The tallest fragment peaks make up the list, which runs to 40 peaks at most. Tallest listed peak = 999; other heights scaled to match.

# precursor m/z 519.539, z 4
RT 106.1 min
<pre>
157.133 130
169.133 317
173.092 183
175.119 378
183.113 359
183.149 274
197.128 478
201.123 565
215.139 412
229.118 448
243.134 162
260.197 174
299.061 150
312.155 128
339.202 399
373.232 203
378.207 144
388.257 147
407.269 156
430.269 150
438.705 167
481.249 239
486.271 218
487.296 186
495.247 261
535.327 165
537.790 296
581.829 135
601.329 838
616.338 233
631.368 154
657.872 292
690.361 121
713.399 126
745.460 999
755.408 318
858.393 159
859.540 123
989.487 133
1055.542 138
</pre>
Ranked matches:
- IGHEVQPLDIVVVNTSAGAR (prob. 0.40)
Matched peaks: 175.119 = y1 | 657.872 = y13(2+) | 989.487 = b9 | 495.247 = b9(2+) | 601.329 = b11(2+)

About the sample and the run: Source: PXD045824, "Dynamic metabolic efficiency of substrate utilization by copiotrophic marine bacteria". The study covers Alteromonas macleodii and Ruegeria pomeroyi DSS-3. The sample: strain: DSS-3; material: cells; medium: glucose + acetate. Enzyme used for proteolysis: trypsin. Acquisition was done on Orbitrap Fusion.